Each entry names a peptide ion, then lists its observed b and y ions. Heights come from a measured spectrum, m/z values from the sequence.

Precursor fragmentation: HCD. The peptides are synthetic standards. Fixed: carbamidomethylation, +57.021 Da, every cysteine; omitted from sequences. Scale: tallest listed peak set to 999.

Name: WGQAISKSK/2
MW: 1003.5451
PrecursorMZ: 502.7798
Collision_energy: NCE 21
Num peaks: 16
147.1128 146 y1
234.1448 210 y2
244.1080 360 b2
362.2398 107 y3
372.1666 517 b3
381.2294 526 y7^2
409.7402 173 y8^2
443.2037 400 b4
449.2718 622 y4
556.2878 270 b5
562.3559 485 y5
633.3930 999 y6
761.4516 455 y7
771.4148 102 b7
818.4730 706 y8
858.4468 118 b8

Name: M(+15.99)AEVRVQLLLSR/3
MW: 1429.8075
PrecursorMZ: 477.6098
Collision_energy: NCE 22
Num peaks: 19
175.1190 79 y1
219.0798 203 b2
244.6632 32 y4^2
262.1510 54 y2
301.2052 35 y5^2
302.1496 20 b5^2
348.1224 109 b3
351.6838 28 b6^2
375.2350 240 y3
415.7131 135 b7^2
488.3191 190 y4
492.8193 185 y8^2
528.7972 30 b9^2
542.3535 545 y9^2
601.4032 166 y5
606.8748 999 y10^2
642.3933 528 y11^2
830.4189 33 b7
943.5030 38 b8

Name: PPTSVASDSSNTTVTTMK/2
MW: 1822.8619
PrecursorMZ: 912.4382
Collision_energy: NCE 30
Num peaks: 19
147.1128 495 y1
278.1533 739 y2
296.1605 181 b3
379.2010 488 y3
383.1925 371 b4
480.2487 999 y4
482.2609 462 b5
553.2980 440 b6
579.3171 154 y5
680.3647 135 y6
755.3570 551 b8
764.8616 170 y15^2
863.9118 224 y17^2
1043.4640 144 b11
1069.5194 222 y10
1245.5593 127 b13
1271.5784 460 y12
1342.6155 519 y13
1344.6278 147 b14

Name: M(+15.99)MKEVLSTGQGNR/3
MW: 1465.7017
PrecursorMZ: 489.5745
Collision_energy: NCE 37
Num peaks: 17
175.1190 201 y1
237.6246 15 y4^2
279.0832 157 b2
289.1619 36 y2
316.6592 17 y6^2
346.1833 474 y3
407.1781 47 b3
474.2419 291 y4
531.2634 999 y5
536.2207 185 b4
632.3110 482 y6
635.2891 166 b5
719.3431 689 y7
748.3732 18 b6
832.4272 98 y8
931.4955 34 y9
1060.5382 41 y10

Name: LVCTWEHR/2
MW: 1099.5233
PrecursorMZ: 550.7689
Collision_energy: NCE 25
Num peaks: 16
175.1190 64 y1
213.1598 272 b2
312.1779 123 y2
364.6774 4 y5^2
373.1904 116 b3
441.2205 98 y3
444.6927 940 y6^2
474.2381 21 b4
494.2269 328 y7^2
627.2997 179 y4
660.3174 8 b5
728.3475 311 y5
789.3600 15 b6
888.3781 999 y6
926.4189 30 b7
987.4465 42 y7

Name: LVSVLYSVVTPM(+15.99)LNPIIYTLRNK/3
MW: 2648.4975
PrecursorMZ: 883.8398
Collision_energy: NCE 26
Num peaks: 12
213.1598 254 b2
300.1918 405 b3
399.2602 364 b4
794.9476 734 y13^2
845.4714 681 y14^2
895.0057 705 y15^2
944.5399 387 y16^2
988.0559 882 y17^2
1069.5875 999 y18^2
1117.6729 254 y9
1126.1296 178 y19^2
1305.7123 173 b12

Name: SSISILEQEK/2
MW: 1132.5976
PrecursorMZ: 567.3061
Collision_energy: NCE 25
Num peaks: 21
147.1128 36 y1
175.0713 113 b2
276.1554 31 y2
288.1554 95 b3
375.1874 116 b4
380.2160 14 y6^2
404.2140 64 y3
423.7320 7 y7^2
480.2740 207 y8^2
488.2715 39 b5
523.7900 12 y9^2
533.2566 234 y4
601.3555 24 b6
646.3406 577 y5
730.3981 5 b7
759.4247 301 y6
846.4567 999 y7
858.4567 3 b8
959.5408 163 y8
987.4993 10 b9
1046.5729 12 y9

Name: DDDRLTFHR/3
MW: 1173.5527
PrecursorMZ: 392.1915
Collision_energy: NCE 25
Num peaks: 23
156.5926 118 y2^2
175.1190 282 y1
230.1268 183 y3^2
231.0612 130 b2
251.5983 76 b4^2
280.6506 82 y4^2
308.1403 19 b5^2
312.1779 607 y2
337.1927 19 y5^2
346.0881 13 b3
358.6641 91 b6^2
415.2432 226 y6^2
432.1983 4 b7^2
459.2463 759 y3
472.7567 999 y7^2
500.7278 9 b8^2
502.1892 244 b4
530.2701 655 y8^2
560.2939 223 y4
615.2733 181 b5
673.3780 26 y5
716.3210 133 b6
863.3893 26 b7

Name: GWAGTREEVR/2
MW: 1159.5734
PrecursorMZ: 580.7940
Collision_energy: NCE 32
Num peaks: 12
175.1190 384 y1
244.1080 313 b2
274.1874 999 y2
315.1452 32 b3
403.2299 37 y3
459.2436 89 y8^2
532.2725 72 y4
629.3154 30 b6
758.3580 74 b7
887.4006 804 b8
917.4799 23 y8
986.4690 176 b9

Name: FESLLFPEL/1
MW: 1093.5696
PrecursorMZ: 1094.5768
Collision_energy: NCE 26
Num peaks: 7
277.1183 171 b2
358.1973 999 y3
364.1503 86 b3
477.2344 215 b4
505.2657 884 y4
590.3184 563 b5
737.3868 429 b6

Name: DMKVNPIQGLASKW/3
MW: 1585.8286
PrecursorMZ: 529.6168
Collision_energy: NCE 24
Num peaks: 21
205.0972 280 y1
247.0747 42 b2
333.1921 49 y2
343.1705 510 b6^2
395.2163 133 y7^2
399.7126 160 b7^2
420.2242 111 y3
463.7419 115 b8^2
474.2381 55 b4
491.2613 254 y4
492.2526 136 b9^2
500.2847 69 y9^2
557.3062 32 y10^2
588.2810 999 b5
604.3453 85 y5
661.3668 609 y6
670.8879 66 y12^2
685.3338 249 b6
789.4254 942 y7
798.4178 254 b7
983.4979 85 b9